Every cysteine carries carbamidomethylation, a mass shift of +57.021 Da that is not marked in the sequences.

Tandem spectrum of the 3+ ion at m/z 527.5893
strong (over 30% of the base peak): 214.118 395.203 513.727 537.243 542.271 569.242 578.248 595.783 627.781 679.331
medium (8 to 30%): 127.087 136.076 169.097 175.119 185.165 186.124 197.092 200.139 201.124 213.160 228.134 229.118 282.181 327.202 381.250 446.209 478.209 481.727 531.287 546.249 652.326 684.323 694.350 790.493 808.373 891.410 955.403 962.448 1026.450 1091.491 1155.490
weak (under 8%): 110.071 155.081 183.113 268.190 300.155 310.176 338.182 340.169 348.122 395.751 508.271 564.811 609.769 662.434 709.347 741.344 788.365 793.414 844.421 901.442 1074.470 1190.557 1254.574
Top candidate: VNIVEAM[+15.9949]EHFGYR
Reliability: 0.99
Modified residues: oxidation on M7 | Calculated mass: 1579.7453 Da | Precursor error: +0.5 ppm | Matched intensity: 80% | Backbone bonds with an ion: 12 of 12 | Precursor neutral mass: 1579.746 Da
Peak identities:
110.071 → H immonium
136.076 → Y immonium
175.119 → y1
185.165 → internal-IV-CO
186.124 → a2
197.092 → b2-NH3
200.139 → internal-NI-CO
201.124 → internal-VE-CO
213.160 → internal-IV
214.118 → b2
228.134 → internal-NI
229.118 → internal-VE
300.155 → internal-VEA
310.176 → b3-NH3
327.202 → b3
338.182 → y2
340.169 → y5^2+
348.122 → internal-EAM[+15.9949]
395.203 → y3
446.209 → y7-CH4SO^2+
478.209 → y7^2+
481.727 → y8-CH4SO^2+
513.727 → y8^2+
542.271 → y4
546.249 → y9-CH4SO^2+
569.242 → y9-H2O^2+
578.248 → y9^2+
595.783 → y10-CH4SO^2+
627.781 → y10^2+
652.326 → y11-CH4SO^2+
679.331 → y5
684.323 → y11^2+
709.347 → y12-CH4SO^2+
741.344 → y12^2+
808.373 → y6
891.410 → y7-CH4SO
955.403 → y7
962.448 → y8-CH4SO
1026.450 → y8
1091.491 → y9-CH4SO
1155.490 → y9
1190.557 → y10-CH4SO

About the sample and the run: Sample: Homo sapiens. Proteolytic enzyme: trypsin. Fragmentation method: HCD.